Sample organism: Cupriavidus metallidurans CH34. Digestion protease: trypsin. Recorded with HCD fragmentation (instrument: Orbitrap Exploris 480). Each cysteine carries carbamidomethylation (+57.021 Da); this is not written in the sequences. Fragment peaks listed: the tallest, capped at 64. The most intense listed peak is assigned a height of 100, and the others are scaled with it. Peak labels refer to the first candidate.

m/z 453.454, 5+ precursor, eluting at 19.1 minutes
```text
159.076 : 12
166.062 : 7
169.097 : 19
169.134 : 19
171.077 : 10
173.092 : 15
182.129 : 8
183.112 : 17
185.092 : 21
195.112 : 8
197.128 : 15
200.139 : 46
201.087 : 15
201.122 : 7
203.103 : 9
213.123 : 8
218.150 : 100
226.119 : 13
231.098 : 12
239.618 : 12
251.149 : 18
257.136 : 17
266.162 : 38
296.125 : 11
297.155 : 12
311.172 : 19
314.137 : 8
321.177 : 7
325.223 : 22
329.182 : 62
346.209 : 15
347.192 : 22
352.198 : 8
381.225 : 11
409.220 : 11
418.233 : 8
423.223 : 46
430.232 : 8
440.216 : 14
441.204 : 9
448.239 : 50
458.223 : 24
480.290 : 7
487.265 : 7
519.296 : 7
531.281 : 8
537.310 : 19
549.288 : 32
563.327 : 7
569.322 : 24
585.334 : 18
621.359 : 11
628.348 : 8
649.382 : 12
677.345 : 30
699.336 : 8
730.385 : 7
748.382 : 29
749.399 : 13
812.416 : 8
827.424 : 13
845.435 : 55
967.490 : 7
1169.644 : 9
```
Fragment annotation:
y2 218.150
y3 347.192
y4 448.239
y5 549.288
y7 677.345
y8 748.382
y9 845.435
y9^2 423.223
y10^2 487.265
y12 1169.644
y12^2 585.334
y13^2 649.382
y17^3 569.322
b2 200.139
b3 329.182
y2-17 201.122
y4-18 430.232
y5-18 531.281
y9-18 827.424
b2-18 182.129
b2-17 183.112
b3-18 311.172
b4-17 440.216
b7-17 699.336
b8-17 812.416
int TG 159.076
int PA 169.097
int PV-28 169.134
int AT 173.092
int TT-18 185.092
int PV 197.128
int AE 201.087
int TT 203.103
int PAG 226.119
int TE 231.098
int LH 251.149
int HK 266.162
int PAGA 297.155
int KPV 325.223
int TLH 352.198
int GTLH 409.220
int TLHK 480.290
Peptide call: KAEQTGTLHKPVKPAGATTEAK
Conf.: 99%
Modified residues: none | Intensity explained: 80% | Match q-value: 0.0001 | Protein: Translation initiation factor IF-2 (infB, Q1LLR6) | Taxon: Cupriavidus metallidurans | Observed mass: 2262.234 Da | Residues whose order the peaks leave open: K1-A2, Q4-T5, G6-H9, P11-V12, G16-A17, A21-K22